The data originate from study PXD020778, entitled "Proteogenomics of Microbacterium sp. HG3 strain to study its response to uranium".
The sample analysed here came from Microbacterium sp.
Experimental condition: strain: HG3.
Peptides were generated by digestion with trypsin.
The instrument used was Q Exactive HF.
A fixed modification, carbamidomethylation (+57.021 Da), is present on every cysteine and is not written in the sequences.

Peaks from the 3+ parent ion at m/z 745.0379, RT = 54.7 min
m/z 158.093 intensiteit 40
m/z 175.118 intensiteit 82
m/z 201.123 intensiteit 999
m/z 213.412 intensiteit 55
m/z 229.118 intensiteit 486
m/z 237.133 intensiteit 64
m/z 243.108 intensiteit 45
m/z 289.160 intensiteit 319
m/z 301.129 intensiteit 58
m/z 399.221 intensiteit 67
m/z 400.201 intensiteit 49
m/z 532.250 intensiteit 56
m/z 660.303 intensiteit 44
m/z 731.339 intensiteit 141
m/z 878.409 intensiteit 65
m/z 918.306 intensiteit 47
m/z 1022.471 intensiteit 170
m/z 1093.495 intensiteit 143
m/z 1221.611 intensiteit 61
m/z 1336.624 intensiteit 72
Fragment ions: y1-NH3 = 158.093, y1 = 175.118, a2 = 201.123, b2 = 229.118, internal HV = 237.133, y2 = 289.160, internal YH = 301.129, b4 = 399.221, y4 = 532.250, y5 = 660.303, y6 = 731.339, y7 = 878.409, y9 = 1022.471, y10 = 1093.495, y12 = 1336.624
Proposed peptide: DILGVYHVDKAGSFAQQDNR
Reliability: firm, 99%
Alternative assignments: none
Modified residues: none | Elemental formula: C97H149N29O32 | Intensity explained: 92% | Backbone bonds with an ion: 11 of 19 | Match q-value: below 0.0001 | Neutral mass: 2232.092 Da | Residues whose order the peaks leave open: D1-I2, L3-G4, V5-V8, D9-K10, G12-S13, Q17-D18